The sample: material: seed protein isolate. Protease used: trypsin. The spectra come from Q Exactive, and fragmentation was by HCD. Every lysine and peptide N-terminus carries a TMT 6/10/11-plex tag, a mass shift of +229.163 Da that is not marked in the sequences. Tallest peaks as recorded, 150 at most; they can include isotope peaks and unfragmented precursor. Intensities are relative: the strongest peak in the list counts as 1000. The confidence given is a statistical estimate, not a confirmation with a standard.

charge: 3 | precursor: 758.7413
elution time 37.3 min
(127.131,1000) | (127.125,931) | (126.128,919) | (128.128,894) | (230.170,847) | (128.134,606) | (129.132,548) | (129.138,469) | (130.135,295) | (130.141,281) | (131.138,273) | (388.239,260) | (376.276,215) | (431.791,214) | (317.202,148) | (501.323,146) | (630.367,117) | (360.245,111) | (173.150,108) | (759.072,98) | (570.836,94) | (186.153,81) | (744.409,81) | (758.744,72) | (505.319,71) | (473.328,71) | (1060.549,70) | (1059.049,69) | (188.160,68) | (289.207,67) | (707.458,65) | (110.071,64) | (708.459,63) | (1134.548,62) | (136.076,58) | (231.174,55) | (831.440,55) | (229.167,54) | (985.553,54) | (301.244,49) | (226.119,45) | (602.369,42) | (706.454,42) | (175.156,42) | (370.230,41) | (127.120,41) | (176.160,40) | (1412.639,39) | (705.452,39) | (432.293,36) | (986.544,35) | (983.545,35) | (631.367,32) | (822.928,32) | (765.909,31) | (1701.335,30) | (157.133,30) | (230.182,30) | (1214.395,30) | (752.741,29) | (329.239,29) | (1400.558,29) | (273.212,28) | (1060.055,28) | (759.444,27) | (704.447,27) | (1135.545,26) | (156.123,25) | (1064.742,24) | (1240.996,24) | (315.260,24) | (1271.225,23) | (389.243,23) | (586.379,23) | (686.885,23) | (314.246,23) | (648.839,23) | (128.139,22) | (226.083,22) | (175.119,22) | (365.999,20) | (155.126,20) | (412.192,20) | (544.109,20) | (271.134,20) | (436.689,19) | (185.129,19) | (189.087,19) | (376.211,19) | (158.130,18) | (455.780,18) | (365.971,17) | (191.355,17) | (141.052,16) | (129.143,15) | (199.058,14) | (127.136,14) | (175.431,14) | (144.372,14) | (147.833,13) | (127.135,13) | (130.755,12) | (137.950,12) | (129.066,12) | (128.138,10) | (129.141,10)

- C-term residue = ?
  Lysine, written K.

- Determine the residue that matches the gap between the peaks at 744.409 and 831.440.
  The residue mass of serine (S) is 87.032, which matches the gap of 87.031.

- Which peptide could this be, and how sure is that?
  SAIENSTSDYDKEK
How sure: almost certain, 99%
Not ruled out: -

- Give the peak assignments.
  126.128 is tag reporter; 127.120 is tag reporter; 127.125 is tag reporter; 127.131 is tag reporter; 127.135 is tag reporter; 127.136 is tag reporter; 128.128 is tag reporter; 128.134 is tag reporter; 128.138 is tag reporter; 128.139 is tag reporter; 129.132 is tag reporter; 129.138 is tag reporter; 129.141 is tag reporter; 129.143 is tag reporter; 130.135 is tag reporter; 130.141 is tag reporter; 131.138 is tag reporter; 136.076 is imm(Y); 157.133 is AI-CO internal; 185.129 is AI internal; 189.087 is ST internal; 230.170 is whole tag; 231.174 is whole tag 13C; 289.207 is a1; 317.202 is b1; 360.245 is a2; 370.230 is b2-H2O; 376.276 is y1; 388.239 is b2; 389.243 is b2 13C; 431.791 is y3²⁺; 432.293 is y3²⁺ 13C; 473.328 is a3; 501.323 is b3; 505.319 is y2; 570.836 is y5²⁺; 602.369 is a4; 630.367 is b4; 631.367 is b4 13C; 744.409 is b5; 752.741 is precursor-H2O³⁺; 758.744 is precursor³⁺; 759.072 is precursor³⁺ 13C; 765.909 is y9²⁺; 822.928 is y10²⁺; 831.440 is b6; 1134.548 is b9; 1135.545 is b9 13C; 1412.639 is b11

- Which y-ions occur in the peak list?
  y1, y2, y3, y5, y9 and y10.

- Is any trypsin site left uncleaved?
  Yes; the enzyme missed 1, after K12.